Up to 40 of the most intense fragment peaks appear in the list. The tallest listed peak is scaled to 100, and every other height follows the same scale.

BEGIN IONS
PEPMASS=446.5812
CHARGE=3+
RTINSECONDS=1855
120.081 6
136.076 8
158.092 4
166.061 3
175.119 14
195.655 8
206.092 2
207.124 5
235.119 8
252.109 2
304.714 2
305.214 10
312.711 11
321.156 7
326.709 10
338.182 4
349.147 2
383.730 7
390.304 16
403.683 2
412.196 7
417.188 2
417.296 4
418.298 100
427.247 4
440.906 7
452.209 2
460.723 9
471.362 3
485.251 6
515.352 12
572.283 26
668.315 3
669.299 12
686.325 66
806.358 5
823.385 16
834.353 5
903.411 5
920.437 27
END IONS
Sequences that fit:
1) [TMTpro]-IPHNSFYR	firm
Formula: C56[13C]7H93N15[15N]2O15 | Monoisotopic mass: 1336.7213 Da | Error: +0.4 ppm | Explained intensity: 90% | Cleavages seen: 7 of 7 | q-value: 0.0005 | Species: Mus musculus | Measured neutral mass: 1336.722 Da | Order not shown by the fragments: none
Fragment assignments: 120.081 is immonium F; 136.076 is immonium Y; 158.092 is y1-NH3; 175.119 is y1; 207.124 is internal-PH-CO; 235.119 is internal-PH; 252.109 is internal-HN; 305.214 is intact tag; 321.156 is y2-NH3; 326.709 is b3(2+); 338.182 is y2; 383.730 is b4(2+); 390.304 is a1; 403.683 is y6-NH3(2+); 412.196 is y6(2+); 418.298 is b1; 427.247 is b5(2+); 440.906 is precursor-NH3(3+); 452.209 is y7-NH3(2+); 460.723 is y7(2+); 485.251 is y3; 515.352 is b2; 572.283 is y4; 668.315 is y5-H2O; 669.299 is y5-NH3; 686.325 is y5; 806.358 is y6-NH3; 823.385 is y6; 903.411 is y7-NH3; 920.437 is y7

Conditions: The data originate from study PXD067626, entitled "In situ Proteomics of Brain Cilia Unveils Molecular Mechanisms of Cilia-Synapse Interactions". Species sampled: Mus musculus. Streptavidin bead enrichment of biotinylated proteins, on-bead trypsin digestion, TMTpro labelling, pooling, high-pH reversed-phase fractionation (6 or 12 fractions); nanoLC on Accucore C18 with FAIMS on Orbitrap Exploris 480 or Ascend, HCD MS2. The protease used was trypsin. Ion dissociation was performed by HCD.